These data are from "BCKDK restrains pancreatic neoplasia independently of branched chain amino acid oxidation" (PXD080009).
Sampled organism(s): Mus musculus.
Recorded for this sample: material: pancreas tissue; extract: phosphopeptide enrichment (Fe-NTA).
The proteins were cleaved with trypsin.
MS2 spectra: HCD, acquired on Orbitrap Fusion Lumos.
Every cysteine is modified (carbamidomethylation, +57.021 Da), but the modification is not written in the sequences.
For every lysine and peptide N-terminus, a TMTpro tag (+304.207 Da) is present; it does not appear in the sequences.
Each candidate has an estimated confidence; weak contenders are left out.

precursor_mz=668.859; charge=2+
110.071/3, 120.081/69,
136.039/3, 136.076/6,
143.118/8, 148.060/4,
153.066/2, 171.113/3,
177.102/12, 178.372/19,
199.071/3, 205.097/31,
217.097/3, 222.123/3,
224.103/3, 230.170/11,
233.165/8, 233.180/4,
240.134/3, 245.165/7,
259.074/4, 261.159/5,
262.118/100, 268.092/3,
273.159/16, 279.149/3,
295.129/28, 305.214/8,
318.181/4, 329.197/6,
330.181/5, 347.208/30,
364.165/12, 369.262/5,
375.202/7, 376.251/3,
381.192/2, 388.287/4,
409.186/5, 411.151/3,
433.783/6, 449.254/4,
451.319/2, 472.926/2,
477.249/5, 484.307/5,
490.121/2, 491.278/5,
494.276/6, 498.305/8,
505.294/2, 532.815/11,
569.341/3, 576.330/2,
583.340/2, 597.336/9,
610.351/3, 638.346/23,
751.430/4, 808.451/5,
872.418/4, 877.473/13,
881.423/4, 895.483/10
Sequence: DAFLGSFLY, 0.50 or another sequence or form, 0.50
Measured neutral mass: 1335.703 Da
Annotation:
  120.08 imm F
  136.08 imm Y
  305.21 whole tag
  318.18 internal FLG
  491.28 b2
  610.35 a3
  638.35 b3
  751.43 b4
  808.45 b5
  877.47 b6-H2O
  895.48 b6